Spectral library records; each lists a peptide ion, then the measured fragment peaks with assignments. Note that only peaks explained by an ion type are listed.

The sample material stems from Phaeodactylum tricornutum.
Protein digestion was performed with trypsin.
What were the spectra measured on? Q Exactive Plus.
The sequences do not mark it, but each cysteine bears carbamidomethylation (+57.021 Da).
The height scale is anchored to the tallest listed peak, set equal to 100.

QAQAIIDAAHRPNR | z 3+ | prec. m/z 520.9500
{411.228, 100} y7++
{525.284, 87} y9++
{581.826, 69} y10++
{617.344, 67} y11++
{311.134, 57} b3-NH3+
{182.092, 46} b2-H2O+
{681.374, 42} y12++
{514.947, 39} precursor-H2O+++
{468.740, 32} y8++
{175.119, 27} y1+
{172.108, 25} a2+
{672.863, 22} y12-NH3++
{200.103, 22} b2+
{382.172, 19} b4-NH3+
{183.077, 18} b2-NH3+
{110.072, 17} imm H
{386.215, 16} y3+
{402.714, 14} y7-NH3++
{310.151, 10} b3-H2O+
{516.774, 9} y9-NH3++
{157.134, 8} int. AI-CO
{313.185, 7} int. QAI
{460.231, 5} y8-NH3++
{919.453, 5} y8-NH3+
{608.832, 5} y11-NH3++
{716.891, 5} y13++
{672.363, 5} y12-H2O++
{733.381, 4} y6-NH3+
{381.192, 4} b4-H2O+
{662.353, 4} y5-NH3+
{112.087, 4} imm R-NH3
{185.129, 4} int. AI
Conf.: confident

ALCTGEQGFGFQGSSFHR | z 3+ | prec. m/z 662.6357
{690.327, 100} y6+
{157.133, 87} a2+
{1022.474, 62} y9+
{818.385, 52} y7+
{175.118, 43} y1+
{1226.564, 43} y11+
{185.127, 27} b2+
{965.452, 20} y8+
{1169.545, 19} y10+
{633.308, 19} y5+
{801.360, 19} y7-NH3+
{177.101, 18} int. GF-CO
{546.275, 17} y4+
{312.177, 17} y2+
{669.304, 17} y12-NH3++
{345.157, 16} b3+
{234.089, 14} int. CT-CO
{262.084, 13} int. CT
{459.244, 12} y3+
{401.184, 11} y7-NH3++
{187.070, 11} int. GE
{333.153, 10} int. QGF
{159.076, 10} int. TG
{668.809, 9} y12-H2O++
{448.147, 9} int. CTGE
{1005.449, 9} y9-NH3+
{205.096, 8} int. GF
{1354.621, 8} y12+
{400.691, 8} y7-H2O++
{770.845, 8} y14++
{821.373, 8} y15++
{319.105, 7} int. CTG
{297.117, 7} int. GEQ-H2O
{315.128, 7} int. GEQ
{288.115, 6} int. TGE
{186.086, 6} int. QG
{141.065, 6} int. TG-H2O
{511.740, 6} y9++
{800.374, 6} y7-H2O+
{613.785, 6} y11++
{301.095, 6} int. CTG-H2O
{1337.605, 6} y12-NH3+
Conf.: confident

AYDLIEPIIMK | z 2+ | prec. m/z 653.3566
{207.112, 100} a2+
{350.134, 88} b3+
{601.376, 54} y5+
{235.107, 45} b2+
{1071.608, 40} y9+
{730.417, 40} y6+
{843.504, 38} y7+
{712.404, 28} y6-H2O+
{278.151, 18} y2+
{391.238, 17} y3+
{956.578, 16} y8+
Conf.: fairly confident